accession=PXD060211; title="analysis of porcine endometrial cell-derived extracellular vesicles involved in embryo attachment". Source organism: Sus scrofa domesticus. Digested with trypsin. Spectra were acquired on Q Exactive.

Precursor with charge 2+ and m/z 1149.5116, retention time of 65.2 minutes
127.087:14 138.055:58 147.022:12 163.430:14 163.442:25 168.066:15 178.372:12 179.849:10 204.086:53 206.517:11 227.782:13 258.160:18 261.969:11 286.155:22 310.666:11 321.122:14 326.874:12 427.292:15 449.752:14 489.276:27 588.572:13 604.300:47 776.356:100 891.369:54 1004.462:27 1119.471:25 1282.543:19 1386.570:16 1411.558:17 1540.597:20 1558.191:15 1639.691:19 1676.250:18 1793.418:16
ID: VWTSGQVEEYDLDGDDINSR
How sure: 90%
Runners-up: none found
Intensity explained: 46%
Order not fixed by the main ion series: V1-W2, T3-Q6, V7-E9, G14-D15, I17-R20
Fragment assignments: y4 (489.276); y5 (604.300); y7 (776.356); y8 (891.369); y9 (1004.462); y10 (1119.471); y11 (1282.543); y14 (1639.691); b2 (286.155); a2 (258.160)